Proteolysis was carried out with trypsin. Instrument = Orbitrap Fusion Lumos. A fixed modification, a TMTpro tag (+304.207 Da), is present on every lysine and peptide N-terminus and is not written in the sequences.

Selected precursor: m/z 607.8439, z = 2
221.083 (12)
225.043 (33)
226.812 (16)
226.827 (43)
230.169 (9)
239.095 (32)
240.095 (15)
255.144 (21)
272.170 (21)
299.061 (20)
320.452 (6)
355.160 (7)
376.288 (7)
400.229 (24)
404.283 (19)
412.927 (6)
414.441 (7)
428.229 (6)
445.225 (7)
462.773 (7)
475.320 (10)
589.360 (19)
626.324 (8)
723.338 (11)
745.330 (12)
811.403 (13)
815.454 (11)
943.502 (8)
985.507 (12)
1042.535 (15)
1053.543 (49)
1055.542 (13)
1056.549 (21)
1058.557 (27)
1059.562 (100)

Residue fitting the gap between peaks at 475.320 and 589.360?
The match is asparagine (N): gap 114.040, residue mass 114.043.

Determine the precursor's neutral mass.
1213.673 Da [(m/z − 1.00728) × 2].

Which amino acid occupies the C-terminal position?
R, that is, arginine.

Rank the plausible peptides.
1) VANPEGAPR (prob. 99%)

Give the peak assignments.
255.144: y2-NH3
272.170: y2
355.160: internal-PEGA
376.288: a1
400.229: y4
404.283: b1
475.320: b2
589.360: b3
626.324: y6
723.338: y7-NH3
811.403: y8
815.454: b5